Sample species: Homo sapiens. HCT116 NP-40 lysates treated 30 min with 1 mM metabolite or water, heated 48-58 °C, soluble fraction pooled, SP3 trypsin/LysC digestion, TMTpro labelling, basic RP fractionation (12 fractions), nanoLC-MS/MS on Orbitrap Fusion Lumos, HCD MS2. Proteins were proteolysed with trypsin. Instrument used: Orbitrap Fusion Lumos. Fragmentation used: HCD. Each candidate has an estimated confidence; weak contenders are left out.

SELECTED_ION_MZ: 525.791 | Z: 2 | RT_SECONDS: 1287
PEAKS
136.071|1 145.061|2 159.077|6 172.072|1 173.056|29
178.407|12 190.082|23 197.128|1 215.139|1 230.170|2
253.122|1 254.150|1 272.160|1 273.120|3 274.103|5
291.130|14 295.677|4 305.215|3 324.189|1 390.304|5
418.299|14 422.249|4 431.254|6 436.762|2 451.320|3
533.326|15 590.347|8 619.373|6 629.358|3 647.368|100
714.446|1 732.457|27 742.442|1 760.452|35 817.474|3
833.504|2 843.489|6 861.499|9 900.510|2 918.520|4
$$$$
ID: (tmtpro)-IDGGITGN
Match confidence: 0.99
Modifications: a TMTpro tag on the N-terminus
Theoretical neutral mass: 1049.5678 Da
Measured neutral mass: 1049.567 Da
Specificity: one end was not made by the enzyme
Peak assignments:
- 159.077: int(TG)
- 172.072: y2-H2O
- 173.056: y2-NH3
- 190.082: y2
- 197.128: int(IT-H2O)
- 215.139: int(IT)
- 254.150: int(GIT-H2O)
- 272.160: int(GIT)
- 273.120: y3-H2O
- 274.103: y3-NH3
- 291.130: y3
- 305.215: whole tag
- 390.304: a1
- 418.299: b1
- 533.326: b2
- 590.347: b3
- 619.373: a4
- 629.358: b4-H2O
- 647.368: b4
- 732.457: a5
- 742.442: b5-H2O
- 760.452: b5
- 833.504: a6
- 843.489: b6-H2O
- 861.499: b6
- 900.510: b7-H2O
- 918.520: b7